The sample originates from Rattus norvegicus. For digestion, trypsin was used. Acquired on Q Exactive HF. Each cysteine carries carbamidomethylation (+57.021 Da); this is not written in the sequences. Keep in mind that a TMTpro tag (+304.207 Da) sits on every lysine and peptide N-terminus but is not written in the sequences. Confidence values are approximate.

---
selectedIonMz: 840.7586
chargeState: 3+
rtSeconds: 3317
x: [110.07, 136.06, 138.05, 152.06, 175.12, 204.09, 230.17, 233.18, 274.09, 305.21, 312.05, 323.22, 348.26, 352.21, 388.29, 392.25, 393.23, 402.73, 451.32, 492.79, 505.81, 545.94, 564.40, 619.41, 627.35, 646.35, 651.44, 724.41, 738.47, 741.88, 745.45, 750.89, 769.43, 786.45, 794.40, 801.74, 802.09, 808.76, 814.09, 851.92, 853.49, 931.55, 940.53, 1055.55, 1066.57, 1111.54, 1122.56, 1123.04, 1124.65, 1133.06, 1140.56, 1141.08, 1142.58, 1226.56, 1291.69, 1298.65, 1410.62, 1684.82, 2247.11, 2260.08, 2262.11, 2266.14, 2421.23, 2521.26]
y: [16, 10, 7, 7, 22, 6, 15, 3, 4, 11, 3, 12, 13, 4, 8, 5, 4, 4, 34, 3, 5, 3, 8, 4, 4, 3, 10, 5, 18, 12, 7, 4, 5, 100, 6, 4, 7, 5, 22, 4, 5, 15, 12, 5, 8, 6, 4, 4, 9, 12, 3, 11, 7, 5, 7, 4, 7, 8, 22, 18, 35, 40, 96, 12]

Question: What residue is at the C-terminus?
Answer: Lysine (K).

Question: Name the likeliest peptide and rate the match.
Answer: RQNT[Phospho]PLQENDSDSSLK (confidence 99%)

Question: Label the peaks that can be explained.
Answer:
- 451.32: y1
- 564.40: y2
- 651.44: y3
- 738.47: y4
- 853.49: y5
- 940.53: y6
- 1055.55: y7
- 1298.65: y9
- 352.21: b3²⁺
- 786.45: b4-H3PO4
- 1124.65: b7-H3PO4
- 627.35: b8-H3PO4²⁺
- 741.88: b10-H3PO4²⁺
- 1684.82: b12-H3PO4
- 305.21: whole tag

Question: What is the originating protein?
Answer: LIM and calponin homology domains 1 (Limch1, A0A8I5XVC5), residues 1345 to 1360.